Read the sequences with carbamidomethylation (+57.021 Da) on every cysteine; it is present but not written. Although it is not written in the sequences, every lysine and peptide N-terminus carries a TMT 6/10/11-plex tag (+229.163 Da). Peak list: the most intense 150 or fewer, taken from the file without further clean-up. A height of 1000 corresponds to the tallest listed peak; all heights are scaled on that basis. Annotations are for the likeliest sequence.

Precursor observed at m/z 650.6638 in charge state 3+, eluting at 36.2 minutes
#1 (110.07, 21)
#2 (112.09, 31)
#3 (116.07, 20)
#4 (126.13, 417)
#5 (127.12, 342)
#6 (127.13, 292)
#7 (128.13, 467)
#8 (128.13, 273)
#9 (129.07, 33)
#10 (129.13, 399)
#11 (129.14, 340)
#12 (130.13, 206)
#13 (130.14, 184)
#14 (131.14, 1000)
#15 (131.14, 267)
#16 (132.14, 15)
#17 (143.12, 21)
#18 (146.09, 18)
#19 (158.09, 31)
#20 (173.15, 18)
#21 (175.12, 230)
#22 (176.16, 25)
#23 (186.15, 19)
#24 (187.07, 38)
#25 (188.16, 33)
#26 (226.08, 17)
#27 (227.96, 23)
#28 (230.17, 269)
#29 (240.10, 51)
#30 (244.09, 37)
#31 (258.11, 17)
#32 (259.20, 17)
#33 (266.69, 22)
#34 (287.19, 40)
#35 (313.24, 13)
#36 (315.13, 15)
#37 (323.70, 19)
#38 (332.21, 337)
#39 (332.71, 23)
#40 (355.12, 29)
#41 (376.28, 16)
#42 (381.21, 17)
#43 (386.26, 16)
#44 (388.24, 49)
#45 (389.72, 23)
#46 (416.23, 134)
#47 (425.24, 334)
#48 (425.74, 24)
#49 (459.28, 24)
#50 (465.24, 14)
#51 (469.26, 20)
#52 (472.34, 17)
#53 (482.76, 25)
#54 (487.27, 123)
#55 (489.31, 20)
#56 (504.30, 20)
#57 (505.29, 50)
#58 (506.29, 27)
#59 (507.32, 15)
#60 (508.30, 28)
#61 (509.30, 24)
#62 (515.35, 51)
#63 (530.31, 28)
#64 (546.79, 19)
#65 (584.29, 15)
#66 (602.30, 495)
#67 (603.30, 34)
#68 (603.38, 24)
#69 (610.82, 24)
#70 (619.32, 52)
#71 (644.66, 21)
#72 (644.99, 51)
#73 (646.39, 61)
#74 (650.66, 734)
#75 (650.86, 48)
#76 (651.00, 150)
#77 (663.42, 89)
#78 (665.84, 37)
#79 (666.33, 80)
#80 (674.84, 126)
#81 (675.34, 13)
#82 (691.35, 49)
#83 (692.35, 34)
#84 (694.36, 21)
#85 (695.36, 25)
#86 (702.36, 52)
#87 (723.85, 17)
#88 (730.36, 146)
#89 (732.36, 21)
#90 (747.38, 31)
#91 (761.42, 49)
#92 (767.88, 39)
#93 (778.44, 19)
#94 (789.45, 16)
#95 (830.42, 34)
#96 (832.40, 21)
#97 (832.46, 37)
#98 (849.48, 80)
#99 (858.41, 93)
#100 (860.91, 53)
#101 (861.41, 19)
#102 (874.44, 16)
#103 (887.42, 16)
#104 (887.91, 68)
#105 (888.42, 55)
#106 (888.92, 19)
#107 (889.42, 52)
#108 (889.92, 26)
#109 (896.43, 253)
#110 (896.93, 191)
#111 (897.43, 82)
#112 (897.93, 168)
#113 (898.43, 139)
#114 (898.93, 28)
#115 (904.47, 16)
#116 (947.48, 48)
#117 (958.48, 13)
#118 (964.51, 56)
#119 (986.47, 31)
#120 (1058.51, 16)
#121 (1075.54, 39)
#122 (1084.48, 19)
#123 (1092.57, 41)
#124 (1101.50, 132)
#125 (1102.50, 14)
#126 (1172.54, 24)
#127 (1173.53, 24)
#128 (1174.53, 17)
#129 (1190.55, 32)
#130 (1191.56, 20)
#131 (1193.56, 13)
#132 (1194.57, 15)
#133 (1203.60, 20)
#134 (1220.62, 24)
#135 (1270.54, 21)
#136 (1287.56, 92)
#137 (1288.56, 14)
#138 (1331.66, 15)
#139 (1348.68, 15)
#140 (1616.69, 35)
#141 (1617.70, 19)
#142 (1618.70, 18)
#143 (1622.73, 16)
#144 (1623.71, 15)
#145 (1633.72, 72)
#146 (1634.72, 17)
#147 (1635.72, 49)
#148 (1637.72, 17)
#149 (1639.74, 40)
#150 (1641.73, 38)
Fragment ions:
131.14	reporter ion
650.66	parent^3+
602.30	b4
128.13	reporter ion
126.13	reporter ion
129.13	reporter ion
127.12	reporter ion
129.14	reporter ion
332.21	y3^2+
425.24	y5^2+
127.13	reporter ion
128.13	reporter ion
230.17	tag ion
131.14	reporter ion
175.12	y1
130.13	reporter ion
130.14	reporter ion
651.00	parent^3+ 13C
730.36	b5
416.23	b2
1101.50	b8
674.84	y9^2+
487.27	b3
858.41	b6
1287.56	b10
663.42	y3
666.33	y9-NH3^2+
849.48	y5
646.39	y3-NH3
964.51	y6
702.36	a5
644.99	parent-NH3^3+
515.35	y2-NH3
761.42	y4-NH3
388.24	a2
947.48	y6-NH3
1092.57	y7
287.19	b1
767.88	y11^2+
1075.54	y7-NH3
187.07	int AD
244.09	int DQ
832.46	y5-NH3
665.84	y9-H2O^2+
603.30	b4 13C
830.42	a6
986.47	b7
112.09	imm(R-NH3)
158.09	y1-NH3
482.76	y6^2+
459.28	a3
1173.53	b9 13C
425.74	y5^2+ 13C
1220.62	y8
610.82	y8^2+
1172.54	b9
332.71	y3^2+ 13C
389.72	y4^2+
266.69	y2^2+
832.40	y12^2+
644.66	parent-H2O^3+
732.36	y10^2+
1270.54	b10-NH3
469.26	b3-H2O
489.31	int MK
1203.60	y8-NH3
778.44	y4
546.79	y7^2+
1084.48	b8-NH3
323.70	y3-NH3^2+
259.20	a1
1174.53	b9 13C2
723.85	y10-NH3^2+
381.21	y4-NH3^2+
315.13	int ADQ
584.29	b4-H2O
1331.66	y9-NH3
132.14	reporter ion 13C
1348.68	y9
1102.50	b8 13C
1288.56	b10 13C
958.48	a7
675.34	y9^2+ 13C
What it could be: {"GEADQQQDADMKR": 0.99}
PTMs: only the fixed ones | Elemental formula: C73[13C]8H134N22[15N]2O29S | Error: +0.9 ppm | Bond coverage: 12 of 12 | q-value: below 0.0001 | Protein: Rhea, isoform B (rhea, Q9VSL8) | Neutral mass: 1948.970 Da | Order not shown by the fragments: none

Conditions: Sample source (organism): Drosophila melanogaster. Digest: trypsin. Instrument: Orbitrap Fusion (fragmentation by HCD).